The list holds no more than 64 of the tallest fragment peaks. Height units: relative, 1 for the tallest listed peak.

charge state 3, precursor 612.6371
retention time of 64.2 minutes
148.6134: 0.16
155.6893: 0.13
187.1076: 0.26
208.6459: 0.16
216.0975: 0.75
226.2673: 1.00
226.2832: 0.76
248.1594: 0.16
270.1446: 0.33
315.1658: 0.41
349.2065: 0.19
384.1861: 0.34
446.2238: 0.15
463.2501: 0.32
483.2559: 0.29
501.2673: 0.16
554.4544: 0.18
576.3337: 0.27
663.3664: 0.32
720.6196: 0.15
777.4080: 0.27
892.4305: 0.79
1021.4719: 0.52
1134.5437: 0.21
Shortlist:
1. TNVSVSNLEDNSLNTTK, probability 0.99
Elemental formula: C74H126N22O32; Precursor mass error: -0.8 ppm; Share of listed intensity explained: 63%; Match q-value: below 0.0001; Source protein: DNA-directed RNA polymerase subunit (rpoC1, A0A218N8D6); Residues: 702-718; Organism: Chlamydomonas reinhardtii; Precursor neutral mass: 1834.889 Da
Fragment assignments:
ion	m/z
y8	892.4305
b2	216.0975
y9	1021.4719
b3	315.1658
b4-H2O	384.1861
y6	663.3664
y4	463.2501
b5-H2O	483.2559
y5	576.3337
y7	777.4080
int(VS)	187.1076
y3	349.2065
b5	501.2673
y2	248.1594
y4-NH3	446.2238

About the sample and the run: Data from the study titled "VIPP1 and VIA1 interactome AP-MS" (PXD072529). Organisms in this study: Synechocystis sp. PCC 6803 and Chlamydomonas reinhardtii. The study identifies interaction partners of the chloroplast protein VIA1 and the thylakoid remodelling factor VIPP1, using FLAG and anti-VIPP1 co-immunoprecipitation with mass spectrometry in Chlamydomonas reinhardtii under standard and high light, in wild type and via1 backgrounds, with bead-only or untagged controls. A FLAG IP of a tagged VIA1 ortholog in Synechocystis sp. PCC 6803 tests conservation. Experimental condition: extract: co-immunoprecipitation eluate, in-gel trypsin digest. Digestion protease: trypsin. Fragmentation mode: HCD.